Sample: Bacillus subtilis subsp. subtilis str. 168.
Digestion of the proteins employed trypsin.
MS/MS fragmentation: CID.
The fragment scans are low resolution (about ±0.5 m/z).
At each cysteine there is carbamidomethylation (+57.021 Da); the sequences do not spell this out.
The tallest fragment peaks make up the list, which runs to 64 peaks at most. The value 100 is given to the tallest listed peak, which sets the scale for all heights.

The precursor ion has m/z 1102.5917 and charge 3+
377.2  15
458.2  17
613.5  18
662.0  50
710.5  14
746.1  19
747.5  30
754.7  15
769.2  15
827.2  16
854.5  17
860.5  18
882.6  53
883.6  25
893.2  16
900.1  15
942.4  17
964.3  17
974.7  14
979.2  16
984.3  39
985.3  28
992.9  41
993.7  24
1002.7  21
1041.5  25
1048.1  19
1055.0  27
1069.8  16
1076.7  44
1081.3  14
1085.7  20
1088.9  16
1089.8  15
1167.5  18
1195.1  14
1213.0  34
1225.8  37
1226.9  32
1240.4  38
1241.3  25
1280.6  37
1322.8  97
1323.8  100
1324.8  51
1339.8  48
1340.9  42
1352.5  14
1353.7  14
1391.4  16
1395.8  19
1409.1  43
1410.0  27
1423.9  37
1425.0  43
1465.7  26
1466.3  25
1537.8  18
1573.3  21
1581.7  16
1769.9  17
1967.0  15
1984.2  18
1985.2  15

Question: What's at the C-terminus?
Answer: K, that is, lysine.

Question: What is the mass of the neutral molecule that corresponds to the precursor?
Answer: It comes to 3304.753 Da, via (m/z − 1.00728) × 3.

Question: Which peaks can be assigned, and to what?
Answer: y3 377.2 | b12^2 or y11^2 613.5 | y12^2 662.0 | y7 747.5 | b15^2 754.7 | y14^2 769.2 | a9 854.5 | y8 860.5 | b9 882.6 | b9 13C 883.6 | y16^2 900.1 | b18^2 942.4 | y18^2 984.3 | b19^2 992.9 | y19^2 or b20^2 1041.5 | b22^2 1167.5 | y22^2 1213.0 | y11 or b12 1225.8 | b24^2 1280.6 | y12 1322.8 | b25^2 1323.8 | b13 1339.8 | b13 13C 1340.9 | b26^2 1352.5 | b27^2 1409.1 | y13 1423.9 | b28^2 1465.7 | b17 1769.9 | y18 or b19-NH3 1967.0 | b19 1984.2 | b19 13C 1985.2

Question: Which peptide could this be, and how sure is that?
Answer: GVRTAPSNVPVFNPAFDITPHDLISGIITEK (0.99)